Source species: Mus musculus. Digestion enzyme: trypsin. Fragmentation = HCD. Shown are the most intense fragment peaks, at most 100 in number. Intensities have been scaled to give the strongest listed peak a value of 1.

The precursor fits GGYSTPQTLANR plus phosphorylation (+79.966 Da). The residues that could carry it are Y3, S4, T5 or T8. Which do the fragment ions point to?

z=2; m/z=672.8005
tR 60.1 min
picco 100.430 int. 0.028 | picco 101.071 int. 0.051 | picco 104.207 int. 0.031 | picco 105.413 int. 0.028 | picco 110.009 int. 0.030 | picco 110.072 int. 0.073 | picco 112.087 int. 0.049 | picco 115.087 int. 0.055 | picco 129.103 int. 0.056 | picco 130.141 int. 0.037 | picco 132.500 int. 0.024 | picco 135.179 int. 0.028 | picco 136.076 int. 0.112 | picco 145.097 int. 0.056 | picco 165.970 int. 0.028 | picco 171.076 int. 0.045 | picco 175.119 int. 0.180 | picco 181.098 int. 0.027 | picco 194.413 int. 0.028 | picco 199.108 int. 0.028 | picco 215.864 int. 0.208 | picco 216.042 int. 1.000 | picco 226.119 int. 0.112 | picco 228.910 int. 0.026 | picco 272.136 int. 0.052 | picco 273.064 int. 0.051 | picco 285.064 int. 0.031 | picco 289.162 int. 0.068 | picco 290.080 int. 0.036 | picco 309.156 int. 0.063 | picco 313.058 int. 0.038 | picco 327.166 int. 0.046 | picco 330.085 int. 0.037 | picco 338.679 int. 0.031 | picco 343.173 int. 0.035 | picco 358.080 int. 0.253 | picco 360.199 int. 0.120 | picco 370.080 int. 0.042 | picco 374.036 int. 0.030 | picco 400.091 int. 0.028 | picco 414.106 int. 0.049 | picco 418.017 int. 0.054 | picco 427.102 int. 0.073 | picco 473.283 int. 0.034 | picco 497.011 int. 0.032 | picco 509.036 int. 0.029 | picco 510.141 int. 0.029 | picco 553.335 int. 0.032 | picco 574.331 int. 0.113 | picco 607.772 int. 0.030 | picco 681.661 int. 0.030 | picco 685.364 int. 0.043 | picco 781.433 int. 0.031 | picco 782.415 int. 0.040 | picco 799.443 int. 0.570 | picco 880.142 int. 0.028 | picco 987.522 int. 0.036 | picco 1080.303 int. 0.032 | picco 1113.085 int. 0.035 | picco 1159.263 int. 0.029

So it is Y3: GGY[+79.9663]STPQTLANR. When tested against b3 at 358.080 and y9 at 987.522, the placement at Y3 holds and the placement at S4 does not. Ion evidence (b3 at 358.080 and y9 at 987.522) fits Y3, not T5. A fit to b3 at 358.080, y5 at 574.331 and y7 at 799.443 is obtained with Y3 and not with T8.

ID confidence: 0.99
Labelled peaks: 101.071 [imm Q], 112.087 [imm R-NH3], 136.076 [imm Y], 175.119 [y1], 216.042 [imm Y(ph)], 272.136 [y2-NH3], 289.162 [y2], 309.156 [internal TPQ-H2O], 327.166 [internal TPQ], 330.085 [a3], 343.173 [y3-NH3], 358.080 [b3], 360.199 [y3], 427.102 [b4-H2O], 473.283 [y4], 574.331 [y5], 685.364 [y6-NH3], 781.433 [y7-H2O], 782.415 [y7-NH3], 799.443 [y7], 987.522 [y9]